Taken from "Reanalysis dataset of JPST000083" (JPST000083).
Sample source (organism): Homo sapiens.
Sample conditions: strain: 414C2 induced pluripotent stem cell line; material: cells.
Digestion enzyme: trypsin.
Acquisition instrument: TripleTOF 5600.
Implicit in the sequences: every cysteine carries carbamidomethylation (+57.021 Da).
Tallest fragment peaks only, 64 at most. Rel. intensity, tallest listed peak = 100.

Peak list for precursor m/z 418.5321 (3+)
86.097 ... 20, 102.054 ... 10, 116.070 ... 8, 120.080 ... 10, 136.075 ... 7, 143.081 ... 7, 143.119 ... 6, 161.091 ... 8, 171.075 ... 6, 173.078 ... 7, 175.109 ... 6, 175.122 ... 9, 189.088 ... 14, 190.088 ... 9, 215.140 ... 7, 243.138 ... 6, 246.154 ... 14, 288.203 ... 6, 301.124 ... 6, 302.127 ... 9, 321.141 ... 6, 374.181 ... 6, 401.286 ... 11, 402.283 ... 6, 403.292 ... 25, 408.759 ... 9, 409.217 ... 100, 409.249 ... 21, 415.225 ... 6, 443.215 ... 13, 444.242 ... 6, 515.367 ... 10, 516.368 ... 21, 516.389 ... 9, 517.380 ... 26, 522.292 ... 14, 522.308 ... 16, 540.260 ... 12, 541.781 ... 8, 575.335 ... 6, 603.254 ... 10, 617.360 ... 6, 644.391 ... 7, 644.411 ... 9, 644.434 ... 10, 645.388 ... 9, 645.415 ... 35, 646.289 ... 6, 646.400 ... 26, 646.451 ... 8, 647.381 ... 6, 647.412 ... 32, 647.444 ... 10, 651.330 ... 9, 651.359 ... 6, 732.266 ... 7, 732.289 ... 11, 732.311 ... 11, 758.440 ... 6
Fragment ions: [(175.12, "y1"), (246.15, "y2"), (409.22, "y3"), (522.31, "y4"), (651.36, "y5"), (243.14, "b2"), (443.22, "b4"), (603.25, "b5"), (732.29, "b6"), (215.14, "a2"), (86.10, "Imm-L/I"), (136.08, "Imm-Y")]
Leading candidate: IEEACEIYAR
Assignment confidence: 0.99
Runners-up: n/a
Mass error: -1.0 ppm
Cleavages seen: 7 of 9
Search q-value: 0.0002
Taxon: Homo sapiens